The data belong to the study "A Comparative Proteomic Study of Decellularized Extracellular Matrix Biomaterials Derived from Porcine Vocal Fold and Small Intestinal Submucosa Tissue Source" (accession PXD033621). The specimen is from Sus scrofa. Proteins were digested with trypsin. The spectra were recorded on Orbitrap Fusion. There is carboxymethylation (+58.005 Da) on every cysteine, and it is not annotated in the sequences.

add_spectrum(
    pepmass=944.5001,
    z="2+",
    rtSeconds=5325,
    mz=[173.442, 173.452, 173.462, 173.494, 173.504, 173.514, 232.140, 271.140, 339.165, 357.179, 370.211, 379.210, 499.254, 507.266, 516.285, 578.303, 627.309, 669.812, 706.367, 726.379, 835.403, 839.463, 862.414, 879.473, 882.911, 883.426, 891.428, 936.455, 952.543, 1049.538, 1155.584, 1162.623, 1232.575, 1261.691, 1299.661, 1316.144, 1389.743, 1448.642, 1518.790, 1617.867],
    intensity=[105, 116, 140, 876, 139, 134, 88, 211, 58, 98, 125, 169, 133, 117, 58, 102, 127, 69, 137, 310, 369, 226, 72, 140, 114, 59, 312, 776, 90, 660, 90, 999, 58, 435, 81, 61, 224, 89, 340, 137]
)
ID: AAQVEQVLLTEQAQFGR 0.99
Mods: none
Calculated mass: 1886.9850 Da
Mass error: +0.3 ppm
Intensity explained: 69%
Cleavages seen: 13 of 16
Neutral mass: 1886.986 Da
Peaks accounted for: y2 232.140, b3 271.140, internal QVE-18 339.165, internal QVE 357.179, b4 370.211, y3 379.210, b5 499.254, y4 507.266, y5 578.303, b6 627.309, y6 706.367, b7 726.379, y7 835.403, b8 839.463, y8 936.455, b9 952.543, y9 1049.538, y10 1162.623, y11 1261.691, y12 1389.743, y13 1518.790, y14 1617.867